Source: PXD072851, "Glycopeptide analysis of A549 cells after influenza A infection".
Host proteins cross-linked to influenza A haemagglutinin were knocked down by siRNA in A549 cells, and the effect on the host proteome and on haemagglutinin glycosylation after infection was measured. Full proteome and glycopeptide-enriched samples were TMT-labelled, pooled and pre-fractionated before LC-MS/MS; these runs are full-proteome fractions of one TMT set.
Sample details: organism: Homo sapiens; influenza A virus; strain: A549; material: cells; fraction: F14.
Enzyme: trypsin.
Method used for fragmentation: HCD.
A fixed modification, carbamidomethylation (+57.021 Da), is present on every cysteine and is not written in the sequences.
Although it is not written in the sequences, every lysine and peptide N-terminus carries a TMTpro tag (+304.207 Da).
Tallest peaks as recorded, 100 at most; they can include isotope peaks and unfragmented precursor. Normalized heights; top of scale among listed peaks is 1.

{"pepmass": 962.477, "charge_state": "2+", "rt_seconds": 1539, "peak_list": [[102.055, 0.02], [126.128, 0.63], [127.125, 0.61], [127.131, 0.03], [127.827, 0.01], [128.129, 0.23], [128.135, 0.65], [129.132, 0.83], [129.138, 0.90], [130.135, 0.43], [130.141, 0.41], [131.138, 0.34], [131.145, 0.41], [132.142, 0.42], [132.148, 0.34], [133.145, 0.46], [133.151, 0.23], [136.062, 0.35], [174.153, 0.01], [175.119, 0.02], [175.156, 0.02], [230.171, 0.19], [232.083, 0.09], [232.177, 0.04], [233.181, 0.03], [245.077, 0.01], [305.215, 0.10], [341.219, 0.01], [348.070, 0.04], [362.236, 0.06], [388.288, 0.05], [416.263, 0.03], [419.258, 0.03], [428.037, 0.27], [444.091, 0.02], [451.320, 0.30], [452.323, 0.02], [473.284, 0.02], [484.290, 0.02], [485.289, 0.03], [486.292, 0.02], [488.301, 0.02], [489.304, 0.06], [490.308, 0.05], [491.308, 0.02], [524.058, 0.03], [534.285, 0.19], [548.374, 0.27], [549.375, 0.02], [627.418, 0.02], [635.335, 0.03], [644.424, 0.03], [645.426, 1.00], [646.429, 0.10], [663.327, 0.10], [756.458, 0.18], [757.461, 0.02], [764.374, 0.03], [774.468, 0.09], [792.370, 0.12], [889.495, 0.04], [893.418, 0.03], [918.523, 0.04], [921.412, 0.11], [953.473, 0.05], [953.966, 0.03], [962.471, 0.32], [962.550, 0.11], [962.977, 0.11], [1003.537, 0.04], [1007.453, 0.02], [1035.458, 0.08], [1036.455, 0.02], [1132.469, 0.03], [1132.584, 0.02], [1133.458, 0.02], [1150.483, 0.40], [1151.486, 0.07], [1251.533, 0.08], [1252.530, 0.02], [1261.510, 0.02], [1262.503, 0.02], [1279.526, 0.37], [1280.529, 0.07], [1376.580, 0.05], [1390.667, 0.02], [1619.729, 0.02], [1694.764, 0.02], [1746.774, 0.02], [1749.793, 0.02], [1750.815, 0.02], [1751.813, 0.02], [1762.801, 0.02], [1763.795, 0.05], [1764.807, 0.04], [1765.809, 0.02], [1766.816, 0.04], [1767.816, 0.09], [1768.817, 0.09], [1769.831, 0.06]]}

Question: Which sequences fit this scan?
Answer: GGDEEENDEPPK (99%)

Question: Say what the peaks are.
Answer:
m/z 451.320: y1
m/z 548.374: y2
m/z 645.426: y3
m/z 774.468: y4
m/z 889.495: y5
m/z 1003.537: y6
m/z 1132.584: y7
m/z 1390.667: y9
m/z 362.236: b1
m/z 419.258: b2
m/z 534.285: b3
m/z 663.327: b4
m/z 792.370: b5
m/z 921.412: b6
m/z 1035.458: b7
m/z 1150.483: b8
m/z 1279.526: b9
m/z 1376.580: b10
m/z 627.418: y3-H2O
m/z 756.458: y4-H2O
m/z 1132.469: b8-H2O
m/z 1133.458: b8-NH3
m/z 1261.510: b9-H2O
m/z 635.335: a4
m/z 764.374: a5
m/z 893.418: a6
m/z 1251.533: a9
m/z 953.473: parent-H2O++
m/z 962.471: parent++
m/z 245.077: int DE
m/z 102.055: immonium E
m/z 305.215: intact tag
m/z 126.128: tag reporter
m/z 127.125: tag reporter
m/z 127.131: tag reporter
m/z 128.129: tag reporter
m/z 128.135: tag reporter
m/z 129.132: tag reporter
m/z 129.138: tag reporter
m/z 130.135: tag reporter
m/z 130.141: tag reporter
m/z 131.138: tag reporter
m/z 131.145: tag reporter
m/z 132.142: tag reporter
m/z 132.148: tag reporter
m/z 133.145: tag reporter
m/z 133.151: tag reporter
m/z 452.323: y1 isotope
m/z 549.375: y2 isotope
m/z 646.429: y3 isotope
m/z 757.461: y4-H2O isotope
m/z 953.966: parent-H2O++ isotope
m/z 962.977: parent++ isotope
m/z 1036.455: b7 isotope
m/z 1151.486: b8 isotope
m/z 1252.530: a9 isotope
m/z 1262.503: b9-H2O isotope
m/z 1280.529: b9 isotope